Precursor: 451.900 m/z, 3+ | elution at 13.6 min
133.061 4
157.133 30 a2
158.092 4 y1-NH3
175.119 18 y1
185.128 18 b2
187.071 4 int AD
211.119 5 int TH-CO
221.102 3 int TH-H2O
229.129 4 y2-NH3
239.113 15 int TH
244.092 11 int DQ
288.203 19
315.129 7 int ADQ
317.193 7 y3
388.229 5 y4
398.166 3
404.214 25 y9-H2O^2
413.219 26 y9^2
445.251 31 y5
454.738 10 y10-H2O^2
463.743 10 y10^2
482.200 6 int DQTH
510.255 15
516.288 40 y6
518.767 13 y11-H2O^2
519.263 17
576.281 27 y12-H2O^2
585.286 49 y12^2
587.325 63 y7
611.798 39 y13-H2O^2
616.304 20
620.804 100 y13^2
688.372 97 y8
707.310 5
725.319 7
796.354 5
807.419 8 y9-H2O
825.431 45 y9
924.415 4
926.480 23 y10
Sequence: IADQTHTAAGAAAR [0.99]
Chemical formula: C55H92N20O20 | Explained intensity: 88% | Species: Spironucleus salmonicida | Measured neutral mass: 1352.678 Da

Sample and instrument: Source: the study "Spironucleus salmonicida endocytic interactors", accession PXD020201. Source species: Spironucleus salmonicida. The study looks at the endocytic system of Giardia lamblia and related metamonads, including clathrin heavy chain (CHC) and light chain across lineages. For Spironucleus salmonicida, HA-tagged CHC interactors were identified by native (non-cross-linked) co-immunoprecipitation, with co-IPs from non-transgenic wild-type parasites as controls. The sample: extract: native anti-HA co-immunoprecipitation eluate. Proteolysis was carried out with trypsin. Instrument of acquisition: Orbitrap Fusion Lumos.